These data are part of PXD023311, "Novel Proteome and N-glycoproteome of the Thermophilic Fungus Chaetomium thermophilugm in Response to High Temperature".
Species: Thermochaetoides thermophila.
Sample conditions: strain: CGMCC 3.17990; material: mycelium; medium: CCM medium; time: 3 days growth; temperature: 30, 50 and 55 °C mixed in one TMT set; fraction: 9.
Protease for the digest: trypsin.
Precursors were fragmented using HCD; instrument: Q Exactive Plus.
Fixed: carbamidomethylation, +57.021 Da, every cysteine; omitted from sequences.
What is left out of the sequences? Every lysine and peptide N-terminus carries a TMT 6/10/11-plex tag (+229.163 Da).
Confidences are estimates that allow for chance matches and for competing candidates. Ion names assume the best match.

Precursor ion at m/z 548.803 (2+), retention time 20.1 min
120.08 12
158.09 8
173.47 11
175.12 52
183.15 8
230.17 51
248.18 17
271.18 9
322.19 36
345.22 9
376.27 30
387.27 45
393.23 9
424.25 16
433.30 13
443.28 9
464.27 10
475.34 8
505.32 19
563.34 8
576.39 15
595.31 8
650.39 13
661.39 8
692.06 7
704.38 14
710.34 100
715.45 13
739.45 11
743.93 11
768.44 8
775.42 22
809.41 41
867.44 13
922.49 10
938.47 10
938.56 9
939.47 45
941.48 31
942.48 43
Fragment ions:
175.12 y(1) +R
387.27 y(3) +VI
704.38 y(6) +AMD
393.23 b(1) +Y
464.27 b(2) +A
595.31 b(3) +M
710.34 b(4) +D
809.41 b(5) +V
922.49 b(6) +I
158.09 y(1)-17
271.18 y(2)-17
230.17 tag ion
ID: YAMDVIR [0.99]
PTMs: only the fixed ones; Formula: C46[13C]4H82N11[15N]O13S; Monoisotopic mass: 1095.5950 Da; Bonds covered: 6 of 6; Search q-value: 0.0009; Protein: Inorganic pyrophosphatase (CTHT_0054290, G0SBP3); Residues: 313-319; Species: Chaetomium thermophilum; Order not shown by the fragments: none